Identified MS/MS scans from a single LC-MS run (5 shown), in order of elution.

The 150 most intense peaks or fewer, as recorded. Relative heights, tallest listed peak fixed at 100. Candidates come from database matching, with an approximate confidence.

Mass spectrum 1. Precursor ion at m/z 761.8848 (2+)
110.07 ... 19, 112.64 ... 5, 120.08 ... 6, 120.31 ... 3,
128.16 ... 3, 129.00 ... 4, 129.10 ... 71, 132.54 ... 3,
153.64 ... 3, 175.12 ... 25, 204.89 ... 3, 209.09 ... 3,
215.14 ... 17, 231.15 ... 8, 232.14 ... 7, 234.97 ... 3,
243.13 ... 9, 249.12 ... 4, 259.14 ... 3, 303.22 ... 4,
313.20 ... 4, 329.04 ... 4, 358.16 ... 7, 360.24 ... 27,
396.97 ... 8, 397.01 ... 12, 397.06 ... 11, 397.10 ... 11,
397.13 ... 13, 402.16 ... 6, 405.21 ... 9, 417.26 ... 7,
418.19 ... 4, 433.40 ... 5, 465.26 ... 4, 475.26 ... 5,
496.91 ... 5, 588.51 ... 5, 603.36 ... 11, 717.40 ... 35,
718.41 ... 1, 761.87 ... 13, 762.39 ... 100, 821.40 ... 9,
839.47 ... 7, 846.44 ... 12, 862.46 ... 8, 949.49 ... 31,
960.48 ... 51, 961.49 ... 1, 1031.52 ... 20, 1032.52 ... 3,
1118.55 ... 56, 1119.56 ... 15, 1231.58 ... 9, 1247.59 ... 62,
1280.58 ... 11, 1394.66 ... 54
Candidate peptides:
1. KFESANENSVNKR - confident
What each peak is: 120.08: imm(F), 175.12: y_1, 259.14: b_2-NH3, 303.22: y_2, 402.16: internal-ESAN, 405.21: b_3, 417.26: y_3, 603.36: y_5, 717.40: y_6, 718.41: y_6 13C, 846.44: y_7, 960.48: y_8, 961.49: y_8 13C, 1031.52: y_9, 1032.52: y_9 13C, 1118.55: y_10, 1119.56: y_10 13C, 1247.59: y_11, 1394.66: y_12

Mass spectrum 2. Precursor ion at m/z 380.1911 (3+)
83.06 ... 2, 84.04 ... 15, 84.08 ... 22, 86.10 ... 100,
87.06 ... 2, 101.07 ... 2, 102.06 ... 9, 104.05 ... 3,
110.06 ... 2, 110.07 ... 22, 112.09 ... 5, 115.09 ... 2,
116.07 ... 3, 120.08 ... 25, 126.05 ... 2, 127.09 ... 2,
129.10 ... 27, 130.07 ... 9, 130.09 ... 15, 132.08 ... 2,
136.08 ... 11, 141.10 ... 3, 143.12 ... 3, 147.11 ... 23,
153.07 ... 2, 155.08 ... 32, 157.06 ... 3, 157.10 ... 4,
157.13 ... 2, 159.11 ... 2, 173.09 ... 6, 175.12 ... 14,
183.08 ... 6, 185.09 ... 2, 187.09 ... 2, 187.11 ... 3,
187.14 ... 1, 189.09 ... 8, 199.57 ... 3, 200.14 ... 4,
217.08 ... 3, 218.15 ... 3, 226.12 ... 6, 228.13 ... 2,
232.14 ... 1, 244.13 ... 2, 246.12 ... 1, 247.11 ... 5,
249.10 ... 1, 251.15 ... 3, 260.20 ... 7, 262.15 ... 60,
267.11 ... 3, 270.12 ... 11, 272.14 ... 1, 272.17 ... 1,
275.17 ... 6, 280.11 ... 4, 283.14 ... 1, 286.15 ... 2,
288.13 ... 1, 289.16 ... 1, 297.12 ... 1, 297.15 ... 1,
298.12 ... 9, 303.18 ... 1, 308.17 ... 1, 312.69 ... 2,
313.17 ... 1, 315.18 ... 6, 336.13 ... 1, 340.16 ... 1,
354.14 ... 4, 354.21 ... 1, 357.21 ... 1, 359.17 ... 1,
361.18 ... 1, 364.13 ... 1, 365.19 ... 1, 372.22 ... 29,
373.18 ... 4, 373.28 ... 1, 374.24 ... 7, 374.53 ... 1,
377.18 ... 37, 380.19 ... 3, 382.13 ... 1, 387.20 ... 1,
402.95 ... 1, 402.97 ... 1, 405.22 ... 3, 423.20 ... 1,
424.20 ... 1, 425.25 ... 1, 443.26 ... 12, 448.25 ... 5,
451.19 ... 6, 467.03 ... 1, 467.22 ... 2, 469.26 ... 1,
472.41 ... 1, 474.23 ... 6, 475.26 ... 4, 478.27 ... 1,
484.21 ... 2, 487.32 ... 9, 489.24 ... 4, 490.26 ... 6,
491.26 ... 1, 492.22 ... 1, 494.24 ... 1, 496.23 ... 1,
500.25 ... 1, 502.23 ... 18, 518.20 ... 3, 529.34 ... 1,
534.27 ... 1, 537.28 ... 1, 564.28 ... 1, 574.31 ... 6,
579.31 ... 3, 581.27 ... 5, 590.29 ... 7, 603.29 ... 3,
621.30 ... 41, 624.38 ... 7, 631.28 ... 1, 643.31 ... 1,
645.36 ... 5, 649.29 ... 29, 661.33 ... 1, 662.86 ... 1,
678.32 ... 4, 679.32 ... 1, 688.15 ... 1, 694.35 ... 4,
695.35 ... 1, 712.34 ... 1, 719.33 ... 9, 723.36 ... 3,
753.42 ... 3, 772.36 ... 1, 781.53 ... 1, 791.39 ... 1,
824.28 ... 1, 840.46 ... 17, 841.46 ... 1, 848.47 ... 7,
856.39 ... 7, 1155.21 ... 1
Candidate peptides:
1. SEREFIDSR - fairly confident
What each peak is: 84.04: imm(E-H2O), 86.10: imm(L/I), 102.06: imm(E), 112.09: imm(R-NH3), 120.08: imm(F), 175.12: y_1, 189.09: a_2, 217.08: b_2, 262.15: y_2, 359.17: y_3-H2O, 373.18: b_3, 377.18: y_3, 380.19: precursor^3+, 474.23: a_4, 484.21: b_4-H2O, 490.26: y_4, 491.26: y_4 13C, 502.23: b_4, 621.30: a_5, 631.28: b_5-H2O, 649.29: b_5
Apparently also in the isolation window: EAPSEHINIK/3 at m/z 379.87, with 147.11: y_1, 260.20: y_2, 374.24: y_3, 487.32: y_4, 624.38: y_5, 753.42: y_6, 840.46: y_7

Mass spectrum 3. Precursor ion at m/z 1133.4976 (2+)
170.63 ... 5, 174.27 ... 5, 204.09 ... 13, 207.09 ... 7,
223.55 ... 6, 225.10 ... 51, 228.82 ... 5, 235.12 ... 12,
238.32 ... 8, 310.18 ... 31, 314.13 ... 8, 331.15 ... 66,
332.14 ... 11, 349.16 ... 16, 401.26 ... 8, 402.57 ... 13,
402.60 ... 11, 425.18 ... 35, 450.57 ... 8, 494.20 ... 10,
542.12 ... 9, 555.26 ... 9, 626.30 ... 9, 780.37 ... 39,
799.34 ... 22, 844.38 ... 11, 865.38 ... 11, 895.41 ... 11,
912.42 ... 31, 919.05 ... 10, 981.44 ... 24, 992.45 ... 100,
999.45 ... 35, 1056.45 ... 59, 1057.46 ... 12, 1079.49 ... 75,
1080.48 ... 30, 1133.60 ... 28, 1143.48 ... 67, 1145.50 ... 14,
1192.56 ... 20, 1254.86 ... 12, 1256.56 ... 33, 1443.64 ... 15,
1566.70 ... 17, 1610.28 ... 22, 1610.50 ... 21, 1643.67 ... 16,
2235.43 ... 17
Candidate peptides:
1. NPHSAESTWLSPDAM(+15.99)ANMYK - fairly confident
What each peak is: 310.18: y_2, 331.15: b_3-H2O, 332.14: b_3-NH3, 349.16: b_3, 425.18: internal-HSAE, 555.26: y_4, 626.30: y_5, 780.37: y_7-CH4SO, 992.45: y_9-CH4SO, 1056.45: y_9, 1079.49: y_10-CH4SO, 1080.48: y_10-CH4SO 13C, 1143.48: y_10, 1192.56: y_11-CH4SO, 1256.56: y_11

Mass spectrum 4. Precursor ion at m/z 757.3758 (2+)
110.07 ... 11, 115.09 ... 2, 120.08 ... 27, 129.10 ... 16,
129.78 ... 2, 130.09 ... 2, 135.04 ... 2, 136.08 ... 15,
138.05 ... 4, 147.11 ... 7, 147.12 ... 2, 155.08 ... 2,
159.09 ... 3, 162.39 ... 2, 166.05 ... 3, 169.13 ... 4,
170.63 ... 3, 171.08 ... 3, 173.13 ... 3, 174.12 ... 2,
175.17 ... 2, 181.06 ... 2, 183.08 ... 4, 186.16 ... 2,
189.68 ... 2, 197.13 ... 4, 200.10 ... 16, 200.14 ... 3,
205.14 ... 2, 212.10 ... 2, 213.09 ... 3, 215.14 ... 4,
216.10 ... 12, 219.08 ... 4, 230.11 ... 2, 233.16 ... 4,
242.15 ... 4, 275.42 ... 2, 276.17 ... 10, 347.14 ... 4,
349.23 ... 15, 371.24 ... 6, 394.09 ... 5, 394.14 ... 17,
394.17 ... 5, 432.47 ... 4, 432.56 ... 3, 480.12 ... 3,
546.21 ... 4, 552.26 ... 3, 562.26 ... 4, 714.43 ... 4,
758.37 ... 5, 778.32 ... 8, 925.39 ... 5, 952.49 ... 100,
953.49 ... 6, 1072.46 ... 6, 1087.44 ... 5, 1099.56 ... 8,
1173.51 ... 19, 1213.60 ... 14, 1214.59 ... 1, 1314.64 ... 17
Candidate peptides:
1. AQTNFPSSFYPVR - fairly confident
What each peak is: 120.08: imm(F), 136.08: imm(Y), 169.13: internal-PV-CO, 183.08: b_2-NH3, 197.13: internal-PV, 200.10: b_2, 212.10: internal-QT-H2O, 216.10: internal-TN, 230.11: internal-QT, 371.24: y_3, 562.26: b_5, 952.49: y_8, 953.49: y_8 13C, 1099.56: y_9, 1213.60: y_10, 1214.59: y_10 13C, 1314.64: y_11

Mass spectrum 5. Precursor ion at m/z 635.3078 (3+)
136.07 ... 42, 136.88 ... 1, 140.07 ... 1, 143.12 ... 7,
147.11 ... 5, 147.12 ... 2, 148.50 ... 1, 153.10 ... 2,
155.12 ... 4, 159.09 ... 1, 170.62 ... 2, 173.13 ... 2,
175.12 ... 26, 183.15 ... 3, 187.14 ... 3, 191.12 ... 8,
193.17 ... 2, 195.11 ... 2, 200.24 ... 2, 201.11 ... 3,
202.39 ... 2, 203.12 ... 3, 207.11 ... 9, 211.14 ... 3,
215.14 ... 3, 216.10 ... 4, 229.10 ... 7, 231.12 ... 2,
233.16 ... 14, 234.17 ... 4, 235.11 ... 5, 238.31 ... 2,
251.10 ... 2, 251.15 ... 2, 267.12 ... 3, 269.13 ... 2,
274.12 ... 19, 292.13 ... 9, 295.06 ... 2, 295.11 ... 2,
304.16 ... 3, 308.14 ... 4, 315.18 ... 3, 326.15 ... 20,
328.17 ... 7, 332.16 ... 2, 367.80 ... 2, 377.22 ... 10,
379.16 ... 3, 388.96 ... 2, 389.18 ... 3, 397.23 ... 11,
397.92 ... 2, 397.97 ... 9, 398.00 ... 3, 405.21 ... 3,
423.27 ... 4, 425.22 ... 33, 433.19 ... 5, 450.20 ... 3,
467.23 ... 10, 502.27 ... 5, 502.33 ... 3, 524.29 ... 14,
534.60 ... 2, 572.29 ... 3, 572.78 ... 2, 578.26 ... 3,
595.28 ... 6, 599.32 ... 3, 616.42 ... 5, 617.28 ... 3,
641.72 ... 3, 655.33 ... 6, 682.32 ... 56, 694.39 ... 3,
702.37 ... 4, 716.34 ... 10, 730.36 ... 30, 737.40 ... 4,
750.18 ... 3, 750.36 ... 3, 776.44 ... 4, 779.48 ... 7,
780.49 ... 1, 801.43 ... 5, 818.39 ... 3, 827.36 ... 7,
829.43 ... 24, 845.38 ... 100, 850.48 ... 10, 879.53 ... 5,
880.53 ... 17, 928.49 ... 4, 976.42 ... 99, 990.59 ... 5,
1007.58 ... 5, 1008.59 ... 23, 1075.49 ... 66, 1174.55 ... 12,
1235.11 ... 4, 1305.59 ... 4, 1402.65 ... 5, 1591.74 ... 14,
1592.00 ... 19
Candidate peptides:
1. FSGIPPMVVMYSQYER - confident
What each peak is: 136.07: imm(Y), 175.12: y_1, 183.15: internal-IP-CO, 195.11: internal-PP, 201.11: internal-PM-CO, 203.12: internal-MV-CO, 207.11: a_2, 211.14: internal-IP, 216.10: internal-SQ, 229.10: internal-PM, 231.12: internal-MV, 235.11: b_2, 251.10: internal-YS, 267.12: internal-MY-CO, 274.12: b_3-H2O, 292.13: b_3, 295.11: internal-MY, 304.16: y_2, 326.15: internal-PPM, 328.17: internal-PMV, 377.22: a_4, 379.16: internal-YSQ, 405.21: b_4, 425.22: internal-PPMV, 450.20: y_3-NH3, 467.23: y_3, 502.27: b_5, 524.29: internal-PPMVV, 578.26: y_4-NH3, 595.28: y_4, 599.32: b_6, 655.33: internal-PPMVVM, 682.32: y_5, 702.37: a_7, 730.36: b_7, 750.36: y_12^2+, 801.43: a_8, 827.36: y_6-H2O, 829.43: b_8, 845.38: y_6, 928.49: b_9, 976.42: y_7, 1075.49: y_8, 1174.55: y_9, 1305.59: y_10, 1402.65: y_11

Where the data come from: The biological source of the sample is Schistosoma mansoni. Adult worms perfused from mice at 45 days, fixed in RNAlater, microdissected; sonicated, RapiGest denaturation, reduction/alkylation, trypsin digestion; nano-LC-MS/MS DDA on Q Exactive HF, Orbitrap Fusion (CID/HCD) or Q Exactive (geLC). Protease: trypsin.